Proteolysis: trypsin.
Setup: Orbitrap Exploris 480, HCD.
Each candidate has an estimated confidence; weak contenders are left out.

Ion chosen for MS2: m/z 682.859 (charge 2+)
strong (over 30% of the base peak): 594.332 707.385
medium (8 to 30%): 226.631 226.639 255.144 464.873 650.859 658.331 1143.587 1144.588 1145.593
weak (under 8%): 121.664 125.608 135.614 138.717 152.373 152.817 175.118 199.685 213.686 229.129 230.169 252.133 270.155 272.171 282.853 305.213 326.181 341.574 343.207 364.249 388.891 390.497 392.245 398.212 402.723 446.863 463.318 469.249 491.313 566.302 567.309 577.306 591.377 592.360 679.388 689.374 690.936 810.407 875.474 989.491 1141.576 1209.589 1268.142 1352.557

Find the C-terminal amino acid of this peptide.
It is arginine (R).

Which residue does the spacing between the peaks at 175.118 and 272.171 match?
A residue mass of 97.053, that of proline (P), matches the observed gap of 97.053.

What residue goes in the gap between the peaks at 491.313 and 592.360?
Subtraction gives 101.047, which matches the residue mass of threonine (T) (101.048).

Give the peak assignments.
| m/z | ion |
|---|---|
| 175.118 | y1 +R |
| 272.171 | y2 +P |
| 343.207 | y3 +A |
| 658.331 | y6 +PAM(ox) |
| 392.245 | b1 +(tmtpro)-S |
| 491.313 | b2 +V |
| 592.360 | b3 +T |
| 707.385 | b4 +D |
| 875.474 | b6 +PA |
| 255.144 | y2-NH3 |
| 326.181 | y3-NH3 |
| 594.332 | y6-CH4SO |
| 810.407 | y8-CH4SO |
| 689.374 | b4-H2O |
| 364.249 | a1 |
| 463.318 | a2 |
| 679.388 | a4 |
| 650.859 | parent-CH4SO 2+ |
| 305.213 | whole tag |

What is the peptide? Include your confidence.
(tmtpro)-SVTDPAM(ox)APR
Estimated confidence: 0.99
Other candidates: none

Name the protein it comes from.
Nascent polypeptide-associated complex subunit alpha, muscle-specific form (Naca, P70670), residues 588 to 597.

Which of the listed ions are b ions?
b1, b2, b3, b4 and b6.

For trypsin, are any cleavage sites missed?
None were missed.

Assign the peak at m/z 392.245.
At m/z 392.245 the ion is b1, which denotes the first residue (S), charge 1+.